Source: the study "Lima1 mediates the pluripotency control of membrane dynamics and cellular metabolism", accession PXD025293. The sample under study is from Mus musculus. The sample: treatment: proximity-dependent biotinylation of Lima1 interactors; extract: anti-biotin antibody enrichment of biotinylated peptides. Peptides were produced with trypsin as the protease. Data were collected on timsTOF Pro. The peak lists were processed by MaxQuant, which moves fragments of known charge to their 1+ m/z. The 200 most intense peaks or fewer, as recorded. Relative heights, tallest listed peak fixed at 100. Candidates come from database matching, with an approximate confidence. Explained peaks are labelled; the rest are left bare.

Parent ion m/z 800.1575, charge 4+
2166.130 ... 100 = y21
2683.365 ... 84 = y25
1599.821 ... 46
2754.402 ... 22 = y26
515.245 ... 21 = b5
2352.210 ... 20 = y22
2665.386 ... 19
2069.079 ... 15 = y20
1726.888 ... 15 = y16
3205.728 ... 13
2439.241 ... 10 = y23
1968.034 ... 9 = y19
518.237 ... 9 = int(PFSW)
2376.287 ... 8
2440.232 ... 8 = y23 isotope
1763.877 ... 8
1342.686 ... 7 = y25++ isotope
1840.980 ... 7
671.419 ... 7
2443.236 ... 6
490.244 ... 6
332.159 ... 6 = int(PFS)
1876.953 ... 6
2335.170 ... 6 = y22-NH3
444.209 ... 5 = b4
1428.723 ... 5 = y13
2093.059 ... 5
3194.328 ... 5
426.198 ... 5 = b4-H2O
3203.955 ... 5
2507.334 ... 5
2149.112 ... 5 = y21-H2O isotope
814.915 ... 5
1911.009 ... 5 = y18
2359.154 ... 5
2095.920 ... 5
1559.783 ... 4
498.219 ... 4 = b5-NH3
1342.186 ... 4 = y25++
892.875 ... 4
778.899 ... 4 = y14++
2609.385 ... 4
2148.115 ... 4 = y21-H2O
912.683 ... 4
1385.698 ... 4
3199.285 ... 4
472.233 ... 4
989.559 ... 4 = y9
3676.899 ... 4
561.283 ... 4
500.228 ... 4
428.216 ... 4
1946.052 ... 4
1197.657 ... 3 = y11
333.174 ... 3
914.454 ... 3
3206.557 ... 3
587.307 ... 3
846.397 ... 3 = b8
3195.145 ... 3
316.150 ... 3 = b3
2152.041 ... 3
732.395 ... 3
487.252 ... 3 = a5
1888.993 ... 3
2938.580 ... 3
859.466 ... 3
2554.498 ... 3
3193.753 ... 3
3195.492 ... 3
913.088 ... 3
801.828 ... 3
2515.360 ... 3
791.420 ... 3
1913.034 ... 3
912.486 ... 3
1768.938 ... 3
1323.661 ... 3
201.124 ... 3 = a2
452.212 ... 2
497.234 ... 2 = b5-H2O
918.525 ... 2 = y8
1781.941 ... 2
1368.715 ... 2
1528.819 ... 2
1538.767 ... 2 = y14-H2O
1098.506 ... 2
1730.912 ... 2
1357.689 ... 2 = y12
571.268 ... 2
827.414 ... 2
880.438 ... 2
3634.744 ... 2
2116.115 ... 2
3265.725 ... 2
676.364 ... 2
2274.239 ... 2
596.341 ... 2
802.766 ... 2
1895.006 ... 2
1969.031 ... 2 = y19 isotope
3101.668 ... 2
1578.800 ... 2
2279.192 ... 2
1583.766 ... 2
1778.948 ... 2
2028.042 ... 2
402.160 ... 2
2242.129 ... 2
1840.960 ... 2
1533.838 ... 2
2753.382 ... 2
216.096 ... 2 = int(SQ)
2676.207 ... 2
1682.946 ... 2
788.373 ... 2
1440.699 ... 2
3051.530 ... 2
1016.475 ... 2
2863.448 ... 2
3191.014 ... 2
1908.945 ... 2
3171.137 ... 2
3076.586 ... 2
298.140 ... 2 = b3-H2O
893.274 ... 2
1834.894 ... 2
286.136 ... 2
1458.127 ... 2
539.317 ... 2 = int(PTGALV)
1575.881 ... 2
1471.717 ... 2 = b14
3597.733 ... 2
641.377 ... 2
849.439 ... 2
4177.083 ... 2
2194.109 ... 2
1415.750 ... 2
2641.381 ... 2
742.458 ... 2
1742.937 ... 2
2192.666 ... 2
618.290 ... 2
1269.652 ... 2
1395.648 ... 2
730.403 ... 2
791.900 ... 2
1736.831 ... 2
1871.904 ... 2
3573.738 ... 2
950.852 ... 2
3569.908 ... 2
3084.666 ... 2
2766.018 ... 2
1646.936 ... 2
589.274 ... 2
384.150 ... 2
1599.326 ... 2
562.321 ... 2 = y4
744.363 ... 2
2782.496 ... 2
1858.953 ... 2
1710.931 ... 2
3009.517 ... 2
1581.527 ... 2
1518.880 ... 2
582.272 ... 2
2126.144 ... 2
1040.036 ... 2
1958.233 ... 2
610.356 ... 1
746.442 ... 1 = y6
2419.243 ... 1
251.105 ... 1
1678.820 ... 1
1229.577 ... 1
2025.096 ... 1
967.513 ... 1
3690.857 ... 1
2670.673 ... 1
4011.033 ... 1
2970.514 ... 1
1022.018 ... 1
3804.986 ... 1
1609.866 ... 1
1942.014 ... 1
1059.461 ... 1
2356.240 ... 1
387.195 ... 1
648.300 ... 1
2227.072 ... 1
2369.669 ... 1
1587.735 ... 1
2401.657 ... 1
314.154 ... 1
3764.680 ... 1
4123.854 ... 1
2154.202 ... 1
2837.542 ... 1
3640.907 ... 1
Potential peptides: {"DLSQAPFSWPTGALVAQAC(+57.02)HAATAALHLHR": "98%"}
Monoisotopic mass: 3196.5989 Da
Mass error: +0.6 ppm